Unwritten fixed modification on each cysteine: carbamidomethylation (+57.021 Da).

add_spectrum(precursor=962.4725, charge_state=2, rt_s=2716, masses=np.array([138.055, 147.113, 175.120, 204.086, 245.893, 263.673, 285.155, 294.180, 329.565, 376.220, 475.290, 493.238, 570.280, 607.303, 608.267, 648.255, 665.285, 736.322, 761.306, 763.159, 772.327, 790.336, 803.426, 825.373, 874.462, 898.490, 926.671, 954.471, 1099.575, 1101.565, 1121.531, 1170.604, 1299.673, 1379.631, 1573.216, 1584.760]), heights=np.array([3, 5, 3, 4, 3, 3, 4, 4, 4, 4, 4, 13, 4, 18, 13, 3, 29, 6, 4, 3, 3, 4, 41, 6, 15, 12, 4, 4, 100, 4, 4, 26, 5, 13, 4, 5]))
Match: EPLGNDGAAPGAAPVSGSAASK
P(correct): 0.90
Also possible: none close
Mods: none
Theoretical neutral mass: 1922.9334 Da
Precursor mass error: -1.5 ppm
Intensity explained: 75%
Backbone bonds with an ion: 8 of 21
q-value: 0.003
Organism: Mus musculus
Precursor neutral mass: 1922.930 Da
Stretches of unproven order: E1-L3, G4-A8, P10-A12, P14-V15, S16-S18, A19-S21
Ion assignments:
- 147.113: y1+
- 285.155: LGN internal
- 376.220: y4+
- 493.238: b5-H2O+
- 607.303: y7+
- 608.267: b6-H2O+
- 665.285: b7-H2O+
- 736.322: b8-H2O+
- 803.426: y9+
- 825.373: b9+
- 874.462: y10+
- 1099.575: y13+
- 1121.531: b13+
- 1170.604: y14+
- 1584.760: y19+

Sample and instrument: This one is from Mus musculus. The sample: material: whole brain; genotype: microglia-specific Grb2 knockout (Cx3cr1-Cre Grb2 fl/fl); health: hydrocephalus. enzyme=trypsin. MS instrument: Q Exactive Plus | fragmentation: HCD.